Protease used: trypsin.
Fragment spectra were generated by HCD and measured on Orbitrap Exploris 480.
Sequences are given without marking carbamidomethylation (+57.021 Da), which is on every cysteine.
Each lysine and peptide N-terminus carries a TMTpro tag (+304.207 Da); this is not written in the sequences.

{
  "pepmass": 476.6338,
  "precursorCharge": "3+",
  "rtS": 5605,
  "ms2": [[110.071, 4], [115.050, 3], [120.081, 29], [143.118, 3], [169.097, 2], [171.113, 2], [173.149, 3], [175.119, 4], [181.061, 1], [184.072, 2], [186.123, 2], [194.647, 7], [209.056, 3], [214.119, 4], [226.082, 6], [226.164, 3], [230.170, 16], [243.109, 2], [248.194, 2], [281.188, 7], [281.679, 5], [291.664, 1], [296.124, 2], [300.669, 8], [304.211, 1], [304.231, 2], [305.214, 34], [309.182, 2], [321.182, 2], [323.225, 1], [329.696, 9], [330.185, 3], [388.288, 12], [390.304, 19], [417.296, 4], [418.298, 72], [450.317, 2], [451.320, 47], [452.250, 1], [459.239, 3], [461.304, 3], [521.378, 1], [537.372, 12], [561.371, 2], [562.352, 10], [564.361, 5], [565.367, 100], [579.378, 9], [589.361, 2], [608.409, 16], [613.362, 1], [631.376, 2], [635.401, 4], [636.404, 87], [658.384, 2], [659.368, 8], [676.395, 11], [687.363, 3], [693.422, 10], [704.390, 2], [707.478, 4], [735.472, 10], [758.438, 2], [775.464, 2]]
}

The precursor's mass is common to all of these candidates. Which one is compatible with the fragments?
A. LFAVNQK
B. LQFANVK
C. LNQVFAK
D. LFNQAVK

A. The matched b and y ions number 8 for A, 5 for B, 3 for C and 4 for D.

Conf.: secure
Peak identities: immonium F = 120.081 | internal AV-CO = 143.118 | internal AV = 171.113 | internal VN-CO = 186.123 | internal VN = 214.119 | y1++ = 226.164 | internal NQ = 243.109 | y2-NH3++ = 281.679 | whole tag = 305.214 | a1 = 390.304 | b1 = 418.298 | y1 = 451.320 | a2 = 537.372 | y2-H2O = 561.371 | y2-NH3 = 562.352 | b2 = 565.367 | y2 = 579.378 | a3 = 608.409 | b3 = 636.404 | y3-NH3 = 676.395 | y3 = 693.422 | a4 = 707.478 | b4 = 735.472 | y4-NH3 = 775.464